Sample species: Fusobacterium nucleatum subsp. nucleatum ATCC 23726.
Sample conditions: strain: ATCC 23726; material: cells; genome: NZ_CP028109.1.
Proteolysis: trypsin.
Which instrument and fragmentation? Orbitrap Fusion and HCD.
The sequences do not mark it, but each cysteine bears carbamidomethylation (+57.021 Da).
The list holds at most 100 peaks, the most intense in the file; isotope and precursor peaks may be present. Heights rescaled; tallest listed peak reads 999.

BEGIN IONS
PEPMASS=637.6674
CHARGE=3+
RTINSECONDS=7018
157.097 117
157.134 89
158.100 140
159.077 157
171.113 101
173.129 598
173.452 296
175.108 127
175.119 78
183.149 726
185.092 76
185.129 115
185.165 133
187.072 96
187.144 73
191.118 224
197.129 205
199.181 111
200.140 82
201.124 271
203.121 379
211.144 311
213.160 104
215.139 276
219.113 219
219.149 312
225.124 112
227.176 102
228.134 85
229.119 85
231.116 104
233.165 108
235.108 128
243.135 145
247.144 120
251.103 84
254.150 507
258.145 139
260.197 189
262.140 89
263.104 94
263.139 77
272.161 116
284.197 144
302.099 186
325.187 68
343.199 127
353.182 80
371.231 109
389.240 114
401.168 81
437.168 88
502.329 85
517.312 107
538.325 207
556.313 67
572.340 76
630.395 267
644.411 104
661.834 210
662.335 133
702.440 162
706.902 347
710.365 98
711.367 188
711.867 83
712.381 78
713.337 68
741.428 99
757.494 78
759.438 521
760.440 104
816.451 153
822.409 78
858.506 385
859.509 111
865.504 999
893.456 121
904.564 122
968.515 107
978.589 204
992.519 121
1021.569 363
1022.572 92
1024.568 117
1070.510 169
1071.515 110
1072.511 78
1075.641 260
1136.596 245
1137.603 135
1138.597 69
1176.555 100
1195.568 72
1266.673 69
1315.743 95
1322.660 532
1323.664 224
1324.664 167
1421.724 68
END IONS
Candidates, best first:
* GTIAFVGEDYVEIRVDK: very high, 99%
Elemental formula: C86H135N21O28
Monoisotopic mass: 1909.9785 Da
Share of listed intensity explained: 32%
Backbone bonds with an ion: 12 of 16
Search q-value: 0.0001
Protein: Preprotein translocase, YajC subunit (yajC, D5RBU1)
Residues: 73-89
Organism: Fusobacterium nucleatum
Neutral mass: 1909.980 Da
Order not shown by the fragments: G1-T2, G7-E8, R14-V15, D16-K17
Peak annotations: y(2) 262.140 | y(4) 517.312 | y(5) 630.395 | y(6) 759.438 | y(7) 858.506 | y(8) 1021.569 | y(9) 1136.596 | y(11) 1322.660 | y(11)^2+ 661.834 | y(12) 1421.724 | y(12)^2+ 711.367 | b(2) 159.077 | b(3) 272.161 | b(4) 343.199 | y(6)-H2O 741.428 | b(3)-H2O 254.150 | b(4)-H2O 325.187 | int GED 302.099 | int VGED 401.168 | y(11)^2+ iso1 662.335 | y(12)^2+ iso1 711.867 | y(6) iso1 760.440 | y(7) iso1 859.509 | y(8) iso1 1022.572 | y(9) iso1 1137.603 | y(9) iso2 1138.597 | y(11) iso1 1323.664 | y(11) iso2 1324.664
Probably co-isolated: TVPIYSLLELK [z=2] - b(2) 201.124 | y(2) 260.197 | y(3) 389.240 | y(6) 702.440 | y(7) 865.504 | y(8) 978.589 | y(9) 1075.641